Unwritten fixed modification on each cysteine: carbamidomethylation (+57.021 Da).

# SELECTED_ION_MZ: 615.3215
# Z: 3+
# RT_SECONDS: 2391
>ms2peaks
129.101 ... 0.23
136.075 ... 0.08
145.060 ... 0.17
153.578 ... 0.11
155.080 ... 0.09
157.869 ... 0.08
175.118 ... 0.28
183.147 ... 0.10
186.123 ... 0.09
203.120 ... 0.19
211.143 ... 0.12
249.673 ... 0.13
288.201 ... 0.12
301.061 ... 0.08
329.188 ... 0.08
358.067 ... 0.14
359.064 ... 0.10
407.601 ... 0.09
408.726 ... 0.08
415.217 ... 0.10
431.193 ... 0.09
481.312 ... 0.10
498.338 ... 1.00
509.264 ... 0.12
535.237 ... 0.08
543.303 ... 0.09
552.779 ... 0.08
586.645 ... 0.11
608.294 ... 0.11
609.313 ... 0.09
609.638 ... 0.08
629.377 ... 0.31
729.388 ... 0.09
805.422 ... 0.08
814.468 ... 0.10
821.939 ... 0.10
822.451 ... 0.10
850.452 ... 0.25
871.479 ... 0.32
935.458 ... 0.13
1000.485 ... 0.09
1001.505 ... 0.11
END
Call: SGGGKRPGFEGGQMPLIR (99%)
Modifications: none; Molecular formula: C79H130N26O23S; Calculated monoisotopic mass: 1842.9523 Da; Error: -5.2 ppm; Share of listed intensity explained: 61%; Cleavages seen: 9 of 17; From protein: Large ribosomal subunit protein uL15 (rplO, A0A0K2G9M5); Species: Nitrospira moscoviensis; Order not shown by the fragments: S1-G2, G4-K5, P7-E10, G11-Q13, P15-L16
Assigned peaks: y4 at 498.34, y8 at 871.48, y5 at 629.38, y1 at 175.12, y16²⁺ at 850.45, b2 at 145.06, y4²⁺ at 249.67, internal-PL at 211.14, y2 at 288.20, b13²⁺ at 608.29, internal-PL-CO at 183.15, y15²⁺ at 821.94, y4-NH3 at 481.31, y13²⁺ at 729.39, internal-GK at 186.12, b6 at 543.30, internal-PG at 155.08, parent-H2O³⁺ at 609.31, internal-PGFE at 431.19, parent-NH3³⁺ at 609.64

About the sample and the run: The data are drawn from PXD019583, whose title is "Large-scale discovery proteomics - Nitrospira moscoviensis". The biological source of the sample is Nitrospira moscoviensis. The digesting enzyme was trypsin. Which instrument? Q Exactive.